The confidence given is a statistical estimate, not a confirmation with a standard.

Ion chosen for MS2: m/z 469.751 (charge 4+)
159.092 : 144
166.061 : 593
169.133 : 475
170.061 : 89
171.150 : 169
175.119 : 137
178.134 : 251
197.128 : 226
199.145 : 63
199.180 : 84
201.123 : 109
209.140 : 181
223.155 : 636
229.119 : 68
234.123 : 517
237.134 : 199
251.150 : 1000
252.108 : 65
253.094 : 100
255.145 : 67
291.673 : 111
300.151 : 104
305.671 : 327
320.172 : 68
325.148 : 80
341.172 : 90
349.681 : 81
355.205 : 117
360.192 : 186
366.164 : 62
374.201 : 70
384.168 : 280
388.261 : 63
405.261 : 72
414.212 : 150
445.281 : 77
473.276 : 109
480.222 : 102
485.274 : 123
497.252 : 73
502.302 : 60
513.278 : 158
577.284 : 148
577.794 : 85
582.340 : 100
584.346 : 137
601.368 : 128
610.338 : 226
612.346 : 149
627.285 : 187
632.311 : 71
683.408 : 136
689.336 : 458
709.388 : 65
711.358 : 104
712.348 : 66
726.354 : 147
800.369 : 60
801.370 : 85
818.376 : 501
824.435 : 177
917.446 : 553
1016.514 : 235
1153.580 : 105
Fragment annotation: 175.12: y(1) +R, 632.31: y(6), 689.34: y(7) +G, 818.38: y(8) +E, 917.45: y(9) +V, 1016.51: y(10) +V, 1153.58: y(11) +H, 577.28: y(11)(2+), 251.15: b(2) +LH, 610.34: b(5) +PVY, 305.67: b(5)(2+), 255.15: y(2)-17, 800.37: y(8)-18, 223.16: a(2), 582.34: a(5), 360.19: internal PVY, 414.21: internal YIH, 473.28: internal PVYI, 497.25: internal HPVY, 513.28: internal VYIH
Best hit: LHPVYIHVVEGYT[Dehydrated]GGPR, probability 80%; alternatively other, probability 20%
Observed mass: 1874.975 Da

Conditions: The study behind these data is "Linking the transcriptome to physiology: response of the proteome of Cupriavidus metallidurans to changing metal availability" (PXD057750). organism=Cupriavidus metallidurans CH34. The digest was prepared with trypsin. Instrument used: Orbitrap Exploris 480. Fragmentation used: HCD.